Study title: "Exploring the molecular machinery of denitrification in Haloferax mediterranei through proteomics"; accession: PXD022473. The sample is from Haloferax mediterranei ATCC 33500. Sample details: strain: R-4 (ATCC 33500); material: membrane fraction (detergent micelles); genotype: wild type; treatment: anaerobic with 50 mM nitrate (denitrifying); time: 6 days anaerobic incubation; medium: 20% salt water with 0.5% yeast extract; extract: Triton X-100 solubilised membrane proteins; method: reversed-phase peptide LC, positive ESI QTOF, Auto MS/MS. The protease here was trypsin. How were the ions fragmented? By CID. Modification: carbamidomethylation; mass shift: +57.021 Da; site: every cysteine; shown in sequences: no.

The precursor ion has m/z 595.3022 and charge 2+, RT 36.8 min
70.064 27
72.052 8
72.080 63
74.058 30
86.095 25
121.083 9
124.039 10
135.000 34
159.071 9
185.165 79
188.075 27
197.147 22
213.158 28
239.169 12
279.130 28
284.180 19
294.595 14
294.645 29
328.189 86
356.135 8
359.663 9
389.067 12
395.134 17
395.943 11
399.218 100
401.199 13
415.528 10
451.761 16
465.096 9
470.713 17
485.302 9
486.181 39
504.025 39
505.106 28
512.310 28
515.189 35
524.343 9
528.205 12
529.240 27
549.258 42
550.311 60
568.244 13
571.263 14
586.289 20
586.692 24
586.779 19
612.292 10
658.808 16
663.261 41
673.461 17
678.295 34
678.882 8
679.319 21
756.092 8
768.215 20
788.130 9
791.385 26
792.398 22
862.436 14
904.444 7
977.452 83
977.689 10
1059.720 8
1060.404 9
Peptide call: VLDAIEESSAR (highly likely)
Mods: none
Mass error: -7.4 ppm
Cleavages seen: 5 of 10
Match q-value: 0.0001
Protein: 3-hydroxybutyryl-CoA dehydratase (paaG, I3RB65)
Location: 63-73
Precursor neutral mass: 1188.590 Da
Order not shown by the fragments: V1-L2, E7-R11
Assignments: 72.08 (imm. V) | 86.10 (imm. L/I) | 185.17 (a2) | 213.16 (b2) | 328.19 (b3) | 399.22 (b4) | 512.31 (b5) | 549.26 (y5) | 586.29 (p-H2O²⁺) | 586.78 (p-NH3²⁺) | 678.30 (y6) | 791.39 (y7) | 862.44 (y8) | 977.45 (y9)